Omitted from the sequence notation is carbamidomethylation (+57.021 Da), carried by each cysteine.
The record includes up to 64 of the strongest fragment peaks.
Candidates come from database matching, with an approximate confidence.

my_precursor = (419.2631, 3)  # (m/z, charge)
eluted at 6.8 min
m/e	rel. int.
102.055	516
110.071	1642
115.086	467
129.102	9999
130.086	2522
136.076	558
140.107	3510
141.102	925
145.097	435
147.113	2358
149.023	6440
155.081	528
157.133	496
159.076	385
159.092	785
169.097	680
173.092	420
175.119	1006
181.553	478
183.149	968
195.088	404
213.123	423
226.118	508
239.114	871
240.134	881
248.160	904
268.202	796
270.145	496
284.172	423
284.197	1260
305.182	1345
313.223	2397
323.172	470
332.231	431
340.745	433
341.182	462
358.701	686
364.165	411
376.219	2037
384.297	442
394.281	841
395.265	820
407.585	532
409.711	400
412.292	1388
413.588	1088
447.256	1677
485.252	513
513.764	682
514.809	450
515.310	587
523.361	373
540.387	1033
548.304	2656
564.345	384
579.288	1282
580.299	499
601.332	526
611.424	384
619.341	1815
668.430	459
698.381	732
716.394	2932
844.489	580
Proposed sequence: KVK[Propionyl]KPATAAGTK [0.75]; or K[Propionyl]VKKPATAAGTK [0.10]
The fragments leave the site open.
From protein: Histone H1.3 (H1-3, P16402)
Protein positions: 158-169
Taxon: Homo sapiens
Neutral mass: 1254.767 Da
Ions assigned, taking the likeliest candidate: 129.102 y1-H2O | 130.086 y1-NH3 | 147.113 y1 | 248.160 y2 | 270.145 int(PAT) | 305.182 y3 | 341.182 int(PATA) | 358.701 y8^2 | 376.219 y4 | 384.297 a3 | 394.281 b3-H2O | 395.265 b3-NH3 | 412.292 b3 | 413.588 prec-NH3^3 | 447.256 y5 | 514.809 y10^2 | 523.361 b4-NH3 | 540.387 b4 | 548.304 y6 | 564.345 y11^2 | 601.332 y7-H2O | 619.341 y7 | 698.381 y8-H2O | 716.394 y8 | 844.489 y9

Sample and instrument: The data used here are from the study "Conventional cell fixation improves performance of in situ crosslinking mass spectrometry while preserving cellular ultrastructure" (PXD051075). The study covers Escherichia coli and Homo sapiens. Sample details: strain: A549; material: cells; treatment: no fixation; dose: 1 mM labeling reagent; time: 30 min labeling; medium: Ham's F-12K with 10% FBS. The peptides result from digestion with trypsin. Spectra were recorded on Orbitrap Eclipse using HCD fragmentation.